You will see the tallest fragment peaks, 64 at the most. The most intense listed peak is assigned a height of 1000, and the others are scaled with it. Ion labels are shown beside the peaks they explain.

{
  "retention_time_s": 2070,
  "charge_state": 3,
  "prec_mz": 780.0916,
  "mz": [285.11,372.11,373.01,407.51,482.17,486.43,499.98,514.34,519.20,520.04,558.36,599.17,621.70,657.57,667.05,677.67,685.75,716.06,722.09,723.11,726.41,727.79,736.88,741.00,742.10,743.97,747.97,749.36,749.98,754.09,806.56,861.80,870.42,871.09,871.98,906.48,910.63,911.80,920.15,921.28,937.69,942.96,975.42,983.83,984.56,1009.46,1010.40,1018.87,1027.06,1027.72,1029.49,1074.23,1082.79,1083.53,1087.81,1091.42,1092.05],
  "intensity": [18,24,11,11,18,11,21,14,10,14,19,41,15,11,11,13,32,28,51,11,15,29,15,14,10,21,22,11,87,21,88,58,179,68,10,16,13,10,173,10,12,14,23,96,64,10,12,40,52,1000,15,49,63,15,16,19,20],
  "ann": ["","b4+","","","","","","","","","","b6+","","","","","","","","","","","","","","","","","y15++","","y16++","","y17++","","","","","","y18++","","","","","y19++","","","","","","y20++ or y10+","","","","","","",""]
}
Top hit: GVQSQVQLQQSGAELARPGASVK
How sure: 99%
Modified residues: none
Chemical formula: C98H168N32O34
Monoisotopic mass: 2337.2401 Da
Mass error: +5.5 ppm
Bond coverage: 5 of 22
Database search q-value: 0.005
Taxon: Mus musculus
Neutral mass: 2337.253 Da
Cleavage: one end was not made by the enzyme
Residues whose order the peaks leave open: G1-S4, Q9-K23

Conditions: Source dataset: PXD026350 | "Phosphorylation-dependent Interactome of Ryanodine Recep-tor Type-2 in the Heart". The sample derives from Mus musculus. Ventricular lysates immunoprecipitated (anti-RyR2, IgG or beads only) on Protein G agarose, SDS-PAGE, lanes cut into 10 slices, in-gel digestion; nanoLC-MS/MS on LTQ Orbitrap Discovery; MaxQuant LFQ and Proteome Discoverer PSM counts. Recorded for this sample: material: heart ventricle lysate. Protease used: trypsin. Fragmentation was carried out by CID, with LTQ Orbitrap Discovery as the instrument. Fragment masses are of low resolution, good to about 0.5 m/z.